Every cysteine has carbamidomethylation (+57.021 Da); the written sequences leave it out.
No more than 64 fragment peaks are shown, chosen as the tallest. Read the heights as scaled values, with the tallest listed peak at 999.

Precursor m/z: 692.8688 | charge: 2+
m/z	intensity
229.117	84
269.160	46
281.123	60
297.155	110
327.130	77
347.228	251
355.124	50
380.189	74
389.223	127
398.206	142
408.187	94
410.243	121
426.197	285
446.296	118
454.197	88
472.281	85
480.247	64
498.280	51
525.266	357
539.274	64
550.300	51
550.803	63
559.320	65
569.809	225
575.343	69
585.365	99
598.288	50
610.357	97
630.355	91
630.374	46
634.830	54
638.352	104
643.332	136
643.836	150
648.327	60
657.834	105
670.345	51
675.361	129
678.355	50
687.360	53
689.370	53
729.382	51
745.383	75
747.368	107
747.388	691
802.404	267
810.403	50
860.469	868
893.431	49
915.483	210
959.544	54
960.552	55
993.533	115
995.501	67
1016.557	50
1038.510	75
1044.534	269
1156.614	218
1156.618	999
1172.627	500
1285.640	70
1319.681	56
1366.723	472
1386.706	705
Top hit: VEGT[Dehydrated]GVLGDEVTVK
Conf.: 0.90
Elemental formula: C60H101N15O22 | Precursor error: -1.1 ppm | Intensity explained: 53% | Bond coverage: 10 of 13 | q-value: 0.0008 | From protein: Large ribosomal subunit protein bL9 (rplI, B8GVN4) | Location: 9-22 | Organism: Caulobacter vibrioides
Peak labels: 229.117 -> b2+, 297.155 -> GT[Dehydrated]GV internal, 327.130 -> EGT[Dehydrated]G internal, 347.228 -> y3+, 398.206 -> a5+, 408.187 -> b5-H2O+, 426.197 -> b5+, 446.296 -> y4+, 525.266 -> b6+, 550.300 -> y11++, 550.803 -> y11++ isotope, 569.809 -> y12-H2O++, 575.343 -> y5+, 610.357 -> a7+, 634.830 -> y13-NH3++, 638.352 -> b7+, 643.332 -> y13++, 643.836 -> y13++ isotope, 729.382 -> y7-H2O+, 747.388 -> y7+, 810.403 -> b9+, 860.469 -> y8+, 959.544 -> y9+, 960.552 -> y9+ isotope, 1016.557 -> y10+, 1038.510 -> b11+, 1156.618 -> y12+, 1285.640 -> y13+

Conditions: The sample material stems from Caulobacter vibrioides NA1000. The sample: strain: NA1000; material: whole cells. Proteins were subjected to digestion with trypsin. The instrument in this experiment was timsTOF Pro.